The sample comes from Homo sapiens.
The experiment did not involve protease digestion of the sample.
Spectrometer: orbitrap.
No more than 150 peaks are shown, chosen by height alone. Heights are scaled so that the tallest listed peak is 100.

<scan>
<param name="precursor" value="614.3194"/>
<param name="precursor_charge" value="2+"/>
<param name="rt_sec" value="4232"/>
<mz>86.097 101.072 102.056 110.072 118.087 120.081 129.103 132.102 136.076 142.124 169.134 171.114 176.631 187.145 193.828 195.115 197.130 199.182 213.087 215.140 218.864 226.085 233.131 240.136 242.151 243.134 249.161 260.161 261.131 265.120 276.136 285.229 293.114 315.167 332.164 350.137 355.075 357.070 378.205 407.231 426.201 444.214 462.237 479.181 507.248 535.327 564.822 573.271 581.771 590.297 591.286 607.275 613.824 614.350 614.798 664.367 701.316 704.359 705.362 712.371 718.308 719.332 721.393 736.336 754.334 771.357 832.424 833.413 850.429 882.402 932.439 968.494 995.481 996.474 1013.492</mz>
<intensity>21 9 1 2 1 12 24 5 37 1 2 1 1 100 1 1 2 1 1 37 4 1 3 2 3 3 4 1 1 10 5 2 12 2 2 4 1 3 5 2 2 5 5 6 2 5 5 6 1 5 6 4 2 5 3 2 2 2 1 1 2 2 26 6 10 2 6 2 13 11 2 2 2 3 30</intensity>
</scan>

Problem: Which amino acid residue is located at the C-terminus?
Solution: L/I (leucine or isoleucine).

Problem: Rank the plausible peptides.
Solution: TLYEGEKFQL (99%)

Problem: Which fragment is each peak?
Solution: 86.097: L/I immonium; 101.072: Q immonium; 102.056: E immonium; 120.081: F immonium; 132.102: y(1); 136.076: Y immonium; 187.145: a(2); 197.130: b(2)-18; 215.140: b(2); 242.151: y(2)-18; 243.134: y(2)-17; 260.161: y(2); 265.120: int(YE-28); 276.136: int(FQ); 293.114: int(YE); 315.167: int(GEK); 350.137: int(YEG); 378.205: b(3); 407.231: y(3); 462.237: int(GEKF); 479.181: int(YEGE); 507.248: b(4); 535.327: y(4); 664.367: y(5); 704.359: y(6)-17; 705.362: y(6)-17+i; 721.393: y(6); 832.424: y(7)-18; 833.413: y(7)-17; 850.429: y(7); 968.494: b(8); 995.481: y(8)-18; 996.474: y(8)-17; 1013.492: y(8)

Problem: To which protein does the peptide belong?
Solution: Ubiquitin-conjugating enzyme E2 W (UBE2W, Q96B02), residues 47 to 56.

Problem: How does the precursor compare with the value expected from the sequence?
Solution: +4.8 ppm, based on a calculated m/z of 614.3164.

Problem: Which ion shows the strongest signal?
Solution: The peak at m/z 187.145 is a(2): the first 2 residues (TL), charge 1+, minus CO.

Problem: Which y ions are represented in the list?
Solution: y1, y2, y3, y4, y5, y6, y7 and y8.